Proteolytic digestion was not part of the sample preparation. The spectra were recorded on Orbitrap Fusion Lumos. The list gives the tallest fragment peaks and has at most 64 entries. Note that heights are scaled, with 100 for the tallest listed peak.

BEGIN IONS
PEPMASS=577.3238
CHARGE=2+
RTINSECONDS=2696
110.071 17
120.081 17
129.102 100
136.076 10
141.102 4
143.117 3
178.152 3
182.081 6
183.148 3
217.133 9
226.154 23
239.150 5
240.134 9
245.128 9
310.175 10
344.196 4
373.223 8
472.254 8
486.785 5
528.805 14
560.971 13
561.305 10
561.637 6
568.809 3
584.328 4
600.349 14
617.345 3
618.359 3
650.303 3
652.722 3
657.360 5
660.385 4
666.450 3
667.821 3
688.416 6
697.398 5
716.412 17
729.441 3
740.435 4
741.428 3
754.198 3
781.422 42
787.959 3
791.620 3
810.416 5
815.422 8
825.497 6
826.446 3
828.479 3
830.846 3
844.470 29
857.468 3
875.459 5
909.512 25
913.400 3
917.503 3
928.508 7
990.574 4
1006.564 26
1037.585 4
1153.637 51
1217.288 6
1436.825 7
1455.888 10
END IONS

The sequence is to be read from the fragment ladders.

The neutral mass of the precursor (m/z 577.3238, 2+) is 1152.633 Da.

From a start of water plus a proton (19.018), the y ions read from the C-terminal end:
y1 182.081: +163.063 = Y
y2 310.175: +128.094 = K
y ion 781.422: +471.247 = a stretch that the mass alone does not identify
y ion 909.512: +128.090 = K
y ion 1006.564: +97.052 = P
Mass difference, last y ion to MH+: 147.08 = F

b series, read from the N-terminus, beginning at a proton (1.007):
b2 245.128: +244.121 = a gap that may be F + P, or L/I + M (this step gives no order)
b3 373.223: +128.095 = K
b5 617.345: +244.122 = a gap that may be F + P, or L/I + M (this step gives no order)
b6 716.412: +99.067 = V
b7 844.470: +128.058 = Q
Last b ion to MH+ minus water: 291.16 = a gap that may be K + Y (this step gives no order)

These steps get as far as FPK(244.122 Da)VQKY, leaving the gaps open.

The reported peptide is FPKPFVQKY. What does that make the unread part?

244.122 = PF (calculated 244.121)
Total: 1152.633 Da calculated, 1152.633 Da from the precursor.

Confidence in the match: near certain
Ion assignments: y1 = 182.081, y2 = 310.175, y6 = 781.422, y7 = 909.512, y8 = 1006.564, b2 = 245.128, b3 = 373.223, b5 = 617.345, b6 = 716.412, b7 = 844.470, b8++ = 486.785, a2 = 217.133, a6 = 688.416, prec-NH3++ = 568.809, prec = 1153.637, int(PFV) = 344.196, int(PFVQ) = 472.254, int(PFVQK) = 600.349, int(PKPFVQ) = 697.398, immonium F = 120.081, immonium Y = 136.076